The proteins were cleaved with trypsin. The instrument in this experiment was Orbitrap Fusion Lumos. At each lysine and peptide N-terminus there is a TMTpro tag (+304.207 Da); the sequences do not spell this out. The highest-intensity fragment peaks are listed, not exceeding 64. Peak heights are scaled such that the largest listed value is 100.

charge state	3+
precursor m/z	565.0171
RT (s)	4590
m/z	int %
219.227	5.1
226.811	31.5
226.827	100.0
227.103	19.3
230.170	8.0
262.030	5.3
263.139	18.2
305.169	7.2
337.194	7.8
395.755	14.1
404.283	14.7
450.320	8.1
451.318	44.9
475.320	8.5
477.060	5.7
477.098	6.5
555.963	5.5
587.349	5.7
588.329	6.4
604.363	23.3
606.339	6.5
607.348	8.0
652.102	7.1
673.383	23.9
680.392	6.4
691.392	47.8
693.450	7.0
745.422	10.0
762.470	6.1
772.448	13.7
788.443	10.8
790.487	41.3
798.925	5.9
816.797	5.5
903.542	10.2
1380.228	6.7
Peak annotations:
451.318  y1+
693.450  y3+
790.487  y4+
395.755  y4++
404.283  b1+
475.320  b2+
604.363  b3+
691.392  b4+
903.542  b6+
673.383  b4-H2O+
772.448  b5-H2O+
227.103  PE internal
ID: VAESVIPEIK
Match confidence: secure, 99%
PTMs: only the fixed ones; Molecular formula: C65[13C]14H135N13[15N]4O22; Precursor mass error: -1.4 ppm; Matched intensity: 48%; Backbone bonds with an ion: 7 of 9